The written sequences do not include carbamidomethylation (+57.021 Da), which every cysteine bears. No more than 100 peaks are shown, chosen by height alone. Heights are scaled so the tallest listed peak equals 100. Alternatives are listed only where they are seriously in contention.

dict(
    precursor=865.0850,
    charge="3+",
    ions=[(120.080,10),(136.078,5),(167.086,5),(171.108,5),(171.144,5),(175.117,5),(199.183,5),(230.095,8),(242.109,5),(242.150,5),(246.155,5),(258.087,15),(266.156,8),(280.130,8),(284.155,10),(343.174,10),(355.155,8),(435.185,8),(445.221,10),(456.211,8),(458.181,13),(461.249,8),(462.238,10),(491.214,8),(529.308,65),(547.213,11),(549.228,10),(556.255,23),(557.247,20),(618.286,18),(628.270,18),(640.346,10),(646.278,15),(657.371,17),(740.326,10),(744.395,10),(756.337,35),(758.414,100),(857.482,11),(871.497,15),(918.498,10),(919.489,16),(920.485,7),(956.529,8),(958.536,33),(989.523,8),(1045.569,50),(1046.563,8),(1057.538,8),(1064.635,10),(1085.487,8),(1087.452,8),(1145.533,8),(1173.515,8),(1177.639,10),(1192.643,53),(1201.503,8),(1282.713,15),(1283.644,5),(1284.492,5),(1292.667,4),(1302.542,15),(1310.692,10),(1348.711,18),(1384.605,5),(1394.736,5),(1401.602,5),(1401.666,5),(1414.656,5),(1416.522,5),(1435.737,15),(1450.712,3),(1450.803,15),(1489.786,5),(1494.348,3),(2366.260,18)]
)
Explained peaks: y1 (175.117) | y2 (246.155) | y5 (529.308) | y6 (657.371) | y7 (758.414) | y8 (871.497) | y9 (958.536) | y10 (1045.569) | y11 (1192.643) | y13 (1348.711) | y14 (1435.737) | b6 (628.270) | b7 (756.337) | b10 (1087.452) | b13 (1302.542) | b14 (1401.602) | y6-NH3 (640.346) | y15-NH3 (1489.786) | b3-H2O (280.130) | b14-NH3 (1384.605) | PSM[+15.9949]ASG internal (547.213) | PCLGQ internal (556.255) | F immonium (120.080)
Best hit: EAPCLGQPSM[+15.9949]ASGVFSSLTQPSVAR
Posterior probability: 99%
Theoretical neutral mass: 2592.2312 Da; Bond coverage: 15 of 24; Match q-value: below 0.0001; Measured neutral mass: 2592.233 Da; Residues whose order the peaks leave open: E1-G6, P8-M10, P21-V23

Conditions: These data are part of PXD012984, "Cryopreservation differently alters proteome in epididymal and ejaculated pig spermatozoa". The sample was obtained from Sus scrofa domesticus. Sample conditions: material: spermatozoa. The sample was digested using trypsin. Note that the instrument was TripleTOF 5600.